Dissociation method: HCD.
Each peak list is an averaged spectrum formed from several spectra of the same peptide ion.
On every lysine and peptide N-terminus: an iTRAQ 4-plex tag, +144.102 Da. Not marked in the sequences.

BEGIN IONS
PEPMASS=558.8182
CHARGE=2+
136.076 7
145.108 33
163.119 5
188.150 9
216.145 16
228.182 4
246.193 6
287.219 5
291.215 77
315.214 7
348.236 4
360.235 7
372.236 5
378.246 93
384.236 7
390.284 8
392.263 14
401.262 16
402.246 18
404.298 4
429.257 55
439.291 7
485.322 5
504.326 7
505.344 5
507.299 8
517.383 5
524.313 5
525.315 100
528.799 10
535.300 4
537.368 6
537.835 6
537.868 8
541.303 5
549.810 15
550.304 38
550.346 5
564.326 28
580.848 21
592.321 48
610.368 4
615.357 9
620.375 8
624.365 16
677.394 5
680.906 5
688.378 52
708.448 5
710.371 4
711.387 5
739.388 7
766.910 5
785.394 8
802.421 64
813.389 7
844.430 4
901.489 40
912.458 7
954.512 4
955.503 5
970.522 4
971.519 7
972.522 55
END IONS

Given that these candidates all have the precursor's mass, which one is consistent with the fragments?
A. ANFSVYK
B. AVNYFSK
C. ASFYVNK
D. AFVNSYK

Option B, AVNYFSK. Matches among the b and y ions: 3 for A, 11 for B, 4 for C and 4 for D.

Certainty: near certain, 99%
Labelled peaks:
- Y immonium, 136.076
- whole tag, 145.108
- a1, 188.150
- b1, 216.145
- a2, 287.219
- y1, 291.215
- b2, 315.214
- y2-H2O, 360.235
- y2, 378.246
- a3, 401.262
- b3, 429.257
- y3-H2O, 507.299
- y3, 525.315
- precursor-H2O 2+, 549.810
- precursor-NH3 2+, 550.304
- a4, 564.326
- b4, 592.321
- y4, 688.378
- a5, 711.387
- b5, 739.388
- y5-NH3, 785.394
- y5, 802.421
- y6, 901.489